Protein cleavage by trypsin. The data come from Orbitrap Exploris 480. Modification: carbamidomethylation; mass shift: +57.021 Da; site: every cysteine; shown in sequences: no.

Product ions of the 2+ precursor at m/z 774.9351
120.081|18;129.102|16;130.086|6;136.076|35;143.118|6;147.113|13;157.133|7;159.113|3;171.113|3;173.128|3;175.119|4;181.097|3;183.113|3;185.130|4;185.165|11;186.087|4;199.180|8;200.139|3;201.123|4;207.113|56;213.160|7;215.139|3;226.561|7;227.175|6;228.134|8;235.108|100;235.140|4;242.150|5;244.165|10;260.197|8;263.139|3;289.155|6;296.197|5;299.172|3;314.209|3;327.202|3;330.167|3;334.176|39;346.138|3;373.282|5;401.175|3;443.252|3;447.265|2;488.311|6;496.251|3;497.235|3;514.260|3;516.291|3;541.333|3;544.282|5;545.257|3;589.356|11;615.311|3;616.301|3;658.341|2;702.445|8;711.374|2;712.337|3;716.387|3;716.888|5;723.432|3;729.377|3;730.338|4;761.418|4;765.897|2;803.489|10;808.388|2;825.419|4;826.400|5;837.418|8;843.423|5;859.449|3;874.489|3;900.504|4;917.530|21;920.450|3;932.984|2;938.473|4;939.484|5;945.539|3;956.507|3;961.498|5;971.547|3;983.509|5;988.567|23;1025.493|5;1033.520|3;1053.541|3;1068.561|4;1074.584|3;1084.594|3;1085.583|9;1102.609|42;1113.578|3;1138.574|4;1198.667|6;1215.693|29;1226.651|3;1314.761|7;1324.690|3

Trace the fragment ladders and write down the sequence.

The precursor's neutral mass is 1547.856 Da, given m/z 774.9351 and charge 2+.

y ladder, starting at 19.018 for water plus a proton, read from the C-terminus:
y1 147.113: +128.095 = K
y2 260.197: +113.084 = L/I
y3 373.282: +113.085 = L/I
y4 488.311: +115.029 = D
y5 589.356: +101.045 = T
y6 702.445: +113.089 = L/I
y7 803.489: +101.044 = T
y8 917.530: +114.041 = N
y9 988.567: +71.037 = A
y10 1102.609: +114.042 = N
y11 1215.693: +113.084 = L/I
y12 1314.761: +99.068 = V
Remainder from the last y ion to MH+: 234.10 = perhaps A + Y, or F + S, or H + P (order unknown)

From the N-terminus, the b series, with one proton (1.007) as its origin:
b2 235.108: +234.101 = perhaps A + Y, or F + S, or H + P (order unknown)
b3 334.176: +99.068 = V
b4 447.265: +113.089 = L/I

These steps get as far as <234.101>VLNANTLTDLLK, leaving the gaps open. Any L could be I.

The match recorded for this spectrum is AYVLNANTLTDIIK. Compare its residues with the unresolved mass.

- AY: calculated 234.100, observed 234.101
The whole peptide comes to 1547.856 Da, against 1547.856 measured.

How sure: near certain
Annotation:
ion	m/z
y1-H2O	129.102
y1-NH3	130.086
immonium Y	136.076
y1	147.113
int VL-CO	185.165
int NA	186.087
int II-CO	199.180
int LN-CO	200.139
a2	207.113
int VL	213.160
int TL	215.139
int II	227.175
int LN	228.134
b2	235.108
y2	260.197
int YV	263.139
int LNA	299.172
int VLN	327.202
int LTD	330.167
b3	334.176
y3	373.282
int NANT	401.175
int LTDI	443.252
b4	447.265
y4	488.311
b5-NH3	544.282
y5	589.356
b6-NH3	615.311
y6	702.445
y7	803.489
y8-NH3	900.504
y8	917.530
y9-NH3	971.547
y9	988.567
y10-H2O	1084.594
y10-NH3	1085.583
y10	1102.609
y11-NH3	1198.667
y11	1215.693
y12	1314.761